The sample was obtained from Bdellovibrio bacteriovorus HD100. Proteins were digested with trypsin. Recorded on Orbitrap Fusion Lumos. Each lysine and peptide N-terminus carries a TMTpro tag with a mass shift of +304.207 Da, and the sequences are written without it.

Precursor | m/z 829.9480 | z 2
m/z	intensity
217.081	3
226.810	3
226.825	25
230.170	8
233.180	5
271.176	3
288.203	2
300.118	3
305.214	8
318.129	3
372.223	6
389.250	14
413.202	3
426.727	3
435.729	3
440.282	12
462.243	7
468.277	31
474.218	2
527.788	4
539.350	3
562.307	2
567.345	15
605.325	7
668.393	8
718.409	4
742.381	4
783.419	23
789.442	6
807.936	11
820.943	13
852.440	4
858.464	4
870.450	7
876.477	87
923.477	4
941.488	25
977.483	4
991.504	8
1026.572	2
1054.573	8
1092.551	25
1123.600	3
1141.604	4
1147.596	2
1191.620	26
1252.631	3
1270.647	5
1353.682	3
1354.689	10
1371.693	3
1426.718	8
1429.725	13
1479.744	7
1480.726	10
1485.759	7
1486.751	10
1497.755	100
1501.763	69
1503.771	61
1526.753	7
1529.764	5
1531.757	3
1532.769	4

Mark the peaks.
288.203: y2 +LR | 389.250: y3 +T | 605.325: y5 +SE | 718.409: y6 +I | 789.442: y7 +A | 876.477: y8 +S | 991.504: y9 +D | 1092.551: y10 +T | 1191.620: y11 +V | 468.277: b1 +Y | 567.345: b2 +V | 668.393: b3 +T | 783.419: b4 +D | 870.450: b5 +S | 941.488: b6 +A | 1054.573: b7 +I | 1141.604: b8 +S | 1270.647: b9 +E | 1371.693: b10 +T | 271.176: y2-NH3 | 372.223: y3-NH3 | 858.464: y8-H2O | 852.440: b5-H2O | 923.477: b6-H2O | 1123.600: b8-H2O | 1252.631: b9-H2O | 1353.682: b10-H2O | 440.282: a1 | 539.350: a2 | 1026.572: a7 | 820.943: precursor-H2O^2+ | 217.081: TD internal | 300.118: SET-H2O internal | 318.129: SET internal | 305.214: cleaved tag

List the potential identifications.
YVTDSAISETLR
Reliability: 99%
Close rivals: -

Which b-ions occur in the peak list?
b1, b2, b3, b4, b5, b6, b7, b8, b9 and b10.

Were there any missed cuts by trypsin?
It has none.